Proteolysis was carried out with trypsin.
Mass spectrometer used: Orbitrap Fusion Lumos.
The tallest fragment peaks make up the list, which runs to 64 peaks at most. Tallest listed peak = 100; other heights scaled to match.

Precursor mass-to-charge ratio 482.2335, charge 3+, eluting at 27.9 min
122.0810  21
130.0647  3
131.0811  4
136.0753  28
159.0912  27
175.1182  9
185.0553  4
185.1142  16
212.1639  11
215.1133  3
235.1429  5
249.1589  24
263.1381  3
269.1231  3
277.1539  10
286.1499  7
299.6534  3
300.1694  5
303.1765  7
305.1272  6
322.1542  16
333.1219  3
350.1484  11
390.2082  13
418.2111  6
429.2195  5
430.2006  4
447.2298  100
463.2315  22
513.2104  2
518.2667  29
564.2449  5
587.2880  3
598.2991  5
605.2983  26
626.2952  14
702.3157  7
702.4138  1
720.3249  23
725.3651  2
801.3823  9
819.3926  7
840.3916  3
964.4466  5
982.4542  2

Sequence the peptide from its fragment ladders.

The neutral mass of the precursor (m/z 482.2335, 3+) is 1443.679 Da.

y series, C-terminal end first, starting from the mass of water plus a proton (19.018):
y1 175.1182: +156.1004 = R
y2 303.1765: +128.0583 = Q
y3 390.2082: +87.0317 = S
y4 447.2298: +57.0216 = G
y5 518.2667: +71.0369 = A
y6 605.2983: +87.0316 = S
y7 720.3249: +115.0266 = D
y8 819.3926: +99.0677 = V
y9 982.4542: +163.0616 = Y
Subtract the last y ion from the whole peptide (MH+): 462.23 = a gap, not read here

b series, read from the N-terminus, starting from a proton (1.007):
b2 277.1539: +276.1466 = a mass that would fit L/I + Y
b3 463.2315: +186.0776 = W
b4 626.2952: +163.0637 = Y
b5 725.3651: +99.0699 = V
b6 840.3916: +115.0265 = D

These singly charged ions give only part of the sequence: <gap 276.1466>WYVDSAGSQR.

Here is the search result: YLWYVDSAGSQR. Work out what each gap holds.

276.1466 = YL (calculated 276.147)
Whole peptide: calculated 1443.678 Da, measured 1443.679.

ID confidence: 0.99
Fragment assignments:
175.1182 → y1
303.1765 → y2
390.2082 → y3
447.2298 → y4
518.2667 → y5
605.2983 → y6
720.3249 → y7
819.3926 → y8
982.4542 → y9
277.1539 → b2
463.2315 → b3
626.2952 → b4
725.3651 → b5
840.3916 → b6
286.1499 → y2-NH3
429.2195 → y4-H2O
430.2006 → y4-NH3
215.1133 → y4-H2O²⁺
587.2880 → y6-H2O
702.3157 → y7-H2O
801.3823 → y8-H2O
964.4466 → y9-H2O
249.1589 → a2
598.2991 → a4
235.1429 → int YV-CO
263.1381 → int YV
300.1694 → int LW
322.1542 → int WY-CO
350.1484 → int WY
564.2449 → int WYVD
136.0753 → imm Y
159.0912 → imm W